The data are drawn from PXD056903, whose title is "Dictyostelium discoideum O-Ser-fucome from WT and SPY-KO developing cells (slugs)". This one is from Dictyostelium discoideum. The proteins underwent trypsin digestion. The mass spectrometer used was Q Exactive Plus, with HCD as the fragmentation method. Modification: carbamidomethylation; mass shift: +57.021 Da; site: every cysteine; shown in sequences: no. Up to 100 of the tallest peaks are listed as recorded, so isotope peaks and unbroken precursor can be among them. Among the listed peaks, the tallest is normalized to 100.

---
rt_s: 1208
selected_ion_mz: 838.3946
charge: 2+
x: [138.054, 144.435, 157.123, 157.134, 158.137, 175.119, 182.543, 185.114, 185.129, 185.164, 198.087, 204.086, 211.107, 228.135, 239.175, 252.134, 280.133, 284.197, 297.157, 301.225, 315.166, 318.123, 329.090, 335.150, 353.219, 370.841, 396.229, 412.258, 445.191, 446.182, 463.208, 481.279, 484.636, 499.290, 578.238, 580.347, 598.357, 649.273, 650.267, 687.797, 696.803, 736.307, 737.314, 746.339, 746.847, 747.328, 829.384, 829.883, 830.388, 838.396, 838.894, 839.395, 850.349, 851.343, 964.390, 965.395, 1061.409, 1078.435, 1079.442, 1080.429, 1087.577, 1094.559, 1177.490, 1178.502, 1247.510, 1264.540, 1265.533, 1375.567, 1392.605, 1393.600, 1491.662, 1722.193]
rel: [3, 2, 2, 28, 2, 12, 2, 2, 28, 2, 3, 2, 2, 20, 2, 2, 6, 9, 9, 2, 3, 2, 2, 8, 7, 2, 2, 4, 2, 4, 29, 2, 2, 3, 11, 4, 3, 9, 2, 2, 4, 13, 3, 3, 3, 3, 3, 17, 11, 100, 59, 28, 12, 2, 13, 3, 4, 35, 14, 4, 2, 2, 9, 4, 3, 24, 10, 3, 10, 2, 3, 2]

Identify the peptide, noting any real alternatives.
  AIVQSVNNNSADQCR (99%)

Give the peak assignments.
| m/z | ion |
|---|---|
| 175.119 | y1 +R |
| 335.150 | y2 +C |
| 463.208 | y3 +Q |
| 578.238 | y4 +D |
| 649.273 | y5 +A |
| 736.307 | y6 +S |
| 850.349 | y7 +N |
| 964.390 | y8 +N |
| 1078.435 | y9 +N |
| 1177.490 | y10 +V |
| 1264.540 | y11 +S |
| 1392.605 | y12 +Q |
| 696.803 | y12²⁺ |
| 1491.662 | y13 +V |
| 746.339 | y13²⁺ |
| 185.129 | b2 +AI |
| 284.197 | b3 +V |
| 412.258 | b4 +Q |
| 499.290 | b5 +S |
| 598.357 | b6 +V |
| 318.123 | y2-NH3 |
| 446.182 | y3-NH3 |
| 1061.409 | y9-NH3 |
| 1247.510 | y11-NH3 |
| 1375.567 | y12-NH3 |
| 687.797 | y12-H2O²⁺ |
| 481.279 | b5-H2O |
| 580.347 | b6-H2O |
| 157.134 | a2 |
| 829.384 | p-H2O²⁺ |
| 829.883 | p-NH3²⁺ |
| 838.396 | p²⁺ |
| 228.135 | int. VQ |
| 297.157 | int. VQS-H2O |
| 315.166 | int. VQS |
| 158.137 | a2 M+1 |
| 737.314 | y6 M+1 |
| 746.847 | y13²⁺ M+1 |
| 830.388 | p-NH3²⁺ M+1 |
| 838.894 | p²⁺ M+1 |
| 839.395 | p²⁺ M+2 |
| 965.395 | y8 M+1 |
| 1079.442 | y9 M+1 |
| 1178.502 | y10 M+1 |
| 1265.533 | y11 M+1 |
| 1393.600 | y12 M+1 |

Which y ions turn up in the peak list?
y1, y2, y3, y4, y5, y6, y7, y8, y9, y10, y11, y12 and y13.

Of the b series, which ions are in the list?
b2, b3, b4, b5 and b6.

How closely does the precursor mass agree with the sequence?
The theoretical value, m/z 838.3945, yields a relative error of +0.2 ppm.

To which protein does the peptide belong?
RCR-type E3 ubiquitin transferase (DDB_G0284853, Q54P29), residues 3824 to 3838.